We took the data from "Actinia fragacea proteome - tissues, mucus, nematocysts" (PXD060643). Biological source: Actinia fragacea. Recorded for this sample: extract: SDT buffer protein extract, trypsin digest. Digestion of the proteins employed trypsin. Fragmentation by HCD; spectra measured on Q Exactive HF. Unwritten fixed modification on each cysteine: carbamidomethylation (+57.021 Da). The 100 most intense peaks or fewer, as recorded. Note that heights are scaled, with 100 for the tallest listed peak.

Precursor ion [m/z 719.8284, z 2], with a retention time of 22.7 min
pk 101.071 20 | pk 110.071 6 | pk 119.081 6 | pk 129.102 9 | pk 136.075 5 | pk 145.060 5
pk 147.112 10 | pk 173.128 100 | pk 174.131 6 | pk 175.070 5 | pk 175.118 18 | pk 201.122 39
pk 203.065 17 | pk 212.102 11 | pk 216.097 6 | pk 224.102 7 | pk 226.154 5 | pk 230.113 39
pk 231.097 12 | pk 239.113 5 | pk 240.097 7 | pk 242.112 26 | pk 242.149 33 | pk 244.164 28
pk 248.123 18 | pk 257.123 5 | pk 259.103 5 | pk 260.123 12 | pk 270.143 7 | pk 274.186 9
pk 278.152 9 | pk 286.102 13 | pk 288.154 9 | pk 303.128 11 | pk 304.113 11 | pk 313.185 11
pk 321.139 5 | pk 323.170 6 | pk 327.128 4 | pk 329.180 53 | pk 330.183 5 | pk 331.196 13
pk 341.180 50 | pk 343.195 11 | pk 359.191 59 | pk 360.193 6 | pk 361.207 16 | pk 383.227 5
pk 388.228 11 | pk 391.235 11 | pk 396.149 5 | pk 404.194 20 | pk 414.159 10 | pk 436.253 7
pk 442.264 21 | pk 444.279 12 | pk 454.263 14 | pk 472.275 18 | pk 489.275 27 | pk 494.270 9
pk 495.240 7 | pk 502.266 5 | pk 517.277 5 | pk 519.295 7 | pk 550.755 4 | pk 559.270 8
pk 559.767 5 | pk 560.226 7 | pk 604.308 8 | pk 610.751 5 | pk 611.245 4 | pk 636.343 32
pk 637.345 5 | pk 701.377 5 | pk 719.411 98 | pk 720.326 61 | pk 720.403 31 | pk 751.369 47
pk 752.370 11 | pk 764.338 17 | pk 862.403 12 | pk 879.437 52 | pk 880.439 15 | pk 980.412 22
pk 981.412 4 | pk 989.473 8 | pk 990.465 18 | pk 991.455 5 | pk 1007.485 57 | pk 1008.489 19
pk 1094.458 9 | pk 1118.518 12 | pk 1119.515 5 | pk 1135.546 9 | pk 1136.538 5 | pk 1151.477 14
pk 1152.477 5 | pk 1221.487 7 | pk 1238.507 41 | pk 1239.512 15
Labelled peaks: y1 +R = 175.118 | y2 +V = 274.186 | y3 +N = 388.228 | y4 +T = 489.275 | y5 +F = 636.343 | y6 +D = 751.369 | y8 +QQ = 1007.485 | y9 +Q = 1135.546 | b2 +SD = 203.065 | b3 +T = 304.113 | b5 +QQ = 560.226 | y7-NH3 = 862.403 | y8-H2O = 989.473 | y8-NH3 = 990.465 | y8-H2O 2+ = 495.240 | y9-NH3 = 1118.518 | y9-H2O 2+ = 559.270 | b3-H2O = 286.102 | b4-H2O = 414.159 | a2 = 175.070 | Imm-Q = 101.071 | y9-H2O 2+ iso1 = 559.767 | y5 iso1 = 637.345 | y6 iso1 = 752.370 | y8 iso1 = 1008.489 | y9-NH3 iso1 = 1119.515
Match: SDTQQQDFTNVR
Certainty: confident
Modified residues: none; Calculated monoisotopic mass: 1437.6484 Da; Precursor error: -4.3 ppm; Explained intensity: 24%; Bonds covered: 10 of 11; Protein: Synaptonemal complex protein 3-like (LOC116291049, A0A6P8HN01); Neutral mass: 1437.642 Da; Specificity: one end was not made by the enzyme; Stretches of unproven order: S1-D2